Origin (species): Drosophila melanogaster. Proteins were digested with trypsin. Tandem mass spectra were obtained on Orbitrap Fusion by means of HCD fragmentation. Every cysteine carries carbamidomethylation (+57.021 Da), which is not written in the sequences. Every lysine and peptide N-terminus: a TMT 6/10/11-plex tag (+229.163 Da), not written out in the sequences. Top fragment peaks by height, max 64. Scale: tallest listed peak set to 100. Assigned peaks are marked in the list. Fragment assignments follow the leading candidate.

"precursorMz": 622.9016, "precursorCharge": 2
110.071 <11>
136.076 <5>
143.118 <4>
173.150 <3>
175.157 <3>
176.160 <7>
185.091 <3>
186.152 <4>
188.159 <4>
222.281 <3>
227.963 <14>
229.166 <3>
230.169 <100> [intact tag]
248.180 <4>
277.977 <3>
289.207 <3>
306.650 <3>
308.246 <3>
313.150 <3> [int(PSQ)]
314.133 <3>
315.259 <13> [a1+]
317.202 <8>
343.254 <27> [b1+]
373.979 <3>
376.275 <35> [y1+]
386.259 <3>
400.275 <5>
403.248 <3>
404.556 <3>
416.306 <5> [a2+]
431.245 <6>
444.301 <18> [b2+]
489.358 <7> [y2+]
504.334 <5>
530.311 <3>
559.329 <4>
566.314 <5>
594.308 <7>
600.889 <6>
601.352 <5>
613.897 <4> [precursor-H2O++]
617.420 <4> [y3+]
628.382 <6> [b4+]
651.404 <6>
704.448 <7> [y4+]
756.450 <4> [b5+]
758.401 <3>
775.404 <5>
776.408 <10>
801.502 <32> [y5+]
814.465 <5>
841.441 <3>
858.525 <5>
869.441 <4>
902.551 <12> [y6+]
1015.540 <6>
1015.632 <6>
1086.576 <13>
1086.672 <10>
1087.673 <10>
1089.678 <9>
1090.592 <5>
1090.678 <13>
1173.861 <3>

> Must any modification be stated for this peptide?
None.

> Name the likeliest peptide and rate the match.
* LTPSQIK, 0.99